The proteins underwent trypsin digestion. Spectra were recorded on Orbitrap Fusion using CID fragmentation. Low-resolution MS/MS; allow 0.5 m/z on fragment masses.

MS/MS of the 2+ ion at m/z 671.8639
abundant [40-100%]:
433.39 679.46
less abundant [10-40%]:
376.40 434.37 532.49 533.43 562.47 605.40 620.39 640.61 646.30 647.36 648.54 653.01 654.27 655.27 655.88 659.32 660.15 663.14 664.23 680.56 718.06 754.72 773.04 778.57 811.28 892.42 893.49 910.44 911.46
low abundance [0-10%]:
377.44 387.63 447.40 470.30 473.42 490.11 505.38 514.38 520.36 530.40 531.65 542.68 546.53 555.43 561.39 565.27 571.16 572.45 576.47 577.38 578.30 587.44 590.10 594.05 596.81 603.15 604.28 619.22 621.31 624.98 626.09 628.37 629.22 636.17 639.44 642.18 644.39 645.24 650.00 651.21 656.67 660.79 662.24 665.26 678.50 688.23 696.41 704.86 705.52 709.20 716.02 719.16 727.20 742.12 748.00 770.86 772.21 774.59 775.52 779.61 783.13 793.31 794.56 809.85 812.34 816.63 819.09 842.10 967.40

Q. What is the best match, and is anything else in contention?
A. DSTFNVFVGK[TMT6plex] - near certain, 99%

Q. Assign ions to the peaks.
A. y(1) (376.40); y(1) M+1 (377.44); y(2) (433.39); y(2) M+1 (434.37); y(3) (532.49); y(3) M+1 (533.43); b(5) (565.27); b(6)-H2O (646.30); b(6)-NH3 (647.36); precursor-H2O++ (663.14); b(6) (664.23); b(6) M+1 (665.26); y(4) (679.46); y(4) M+1 (680.56); y(5) (778.57); y(5) M+1 (779.61); b(7) (811.28); b(7) M+1 (812.34); y(6) or b(8)-H2O (892.42); b(8)-NH3 (893.49); b(8) (910.44); b(8) M+1 (911.46); b(9) (967.40)

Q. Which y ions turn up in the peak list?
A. y1, y2, y3, y4 and y5.

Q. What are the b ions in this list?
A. b5, b6, b7, b8 and b9.